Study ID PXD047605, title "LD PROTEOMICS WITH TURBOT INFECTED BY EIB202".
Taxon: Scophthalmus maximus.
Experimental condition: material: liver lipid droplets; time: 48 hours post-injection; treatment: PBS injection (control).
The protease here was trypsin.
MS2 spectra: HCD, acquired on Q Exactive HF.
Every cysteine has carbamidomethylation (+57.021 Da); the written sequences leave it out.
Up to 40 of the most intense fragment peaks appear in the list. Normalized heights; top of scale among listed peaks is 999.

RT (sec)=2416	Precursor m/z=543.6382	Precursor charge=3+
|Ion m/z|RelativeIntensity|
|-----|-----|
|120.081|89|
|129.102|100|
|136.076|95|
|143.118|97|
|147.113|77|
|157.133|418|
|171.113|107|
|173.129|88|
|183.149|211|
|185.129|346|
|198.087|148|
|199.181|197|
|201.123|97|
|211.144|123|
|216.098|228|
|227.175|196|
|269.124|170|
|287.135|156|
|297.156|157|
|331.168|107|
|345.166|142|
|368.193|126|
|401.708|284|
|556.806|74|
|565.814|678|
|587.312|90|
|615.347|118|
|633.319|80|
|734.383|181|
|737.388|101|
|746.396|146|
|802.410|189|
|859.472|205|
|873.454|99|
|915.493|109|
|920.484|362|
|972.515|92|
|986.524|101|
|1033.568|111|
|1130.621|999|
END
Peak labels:
mz,ion
147.11,y1
587.31,y5
734.38,y6
920.48,y8
1033.57,y9
1130.62,y10
565.81,y10²⁺
615.35,y11²⁺
185.13,b2
129.10,y1-H2O
556.81,y10-H2O²⁺
157.13,a2
173.13,int(TV-CO)
183.15,int(PL-CO)
198.09,int(NT-H2O)
201.12,int(TV)
211.14,int(PL)
216.10,int(NT)
269.12,int(ANT-H2O)
287.14,int(ANT)
120.08,imm. F
Peptide matches:
* IANTVPLSVFHTTTK: 0.99
Modifications: none
Formula: C74H121N19O22
Theoretical neutral mass: 1627.8934 Da
Mass error: -0.4 ppm
Explained intensity: 65%
Backbone bonds with an ion: 8 of 14
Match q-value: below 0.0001
Precursor neutral mass: 1627.893 Da
Order taken from the database: I1-A2, N3-T4, S8-V9, H11-T14